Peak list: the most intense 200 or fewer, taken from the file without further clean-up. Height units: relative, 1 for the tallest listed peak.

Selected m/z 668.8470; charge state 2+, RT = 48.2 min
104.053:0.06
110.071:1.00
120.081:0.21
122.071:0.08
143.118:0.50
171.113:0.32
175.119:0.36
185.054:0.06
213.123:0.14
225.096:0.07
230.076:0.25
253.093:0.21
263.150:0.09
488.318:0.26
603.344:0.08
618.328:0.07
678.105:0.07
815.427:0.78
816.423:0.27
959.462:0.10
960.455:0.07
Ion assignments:
110.071	Imm-H
815.427	y7
143.118	a2
175.119	y1
171.113	b2
488.318	y4
253.093	int(DH)
603.344	y5
225.096	int(DH-CO)
Proposed peptide: GIVDHPDDVTIR
Assignment confidence: very likely, 90%
Modified residues: none
Explained intensity: 71%
Bond coverage: 5 of 11
Order not fixed by the main ion series: G1-I2, V3-H5, P6-D7, V9-I11

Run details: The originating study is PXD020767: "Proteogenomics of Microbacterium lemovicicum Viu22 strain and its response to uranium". organism=Microbacterium sp. LEw-1055. Experimental condition: strain: Viu22. Protein digestion was performed with trypsin. The instrument used was Q Exactive HF.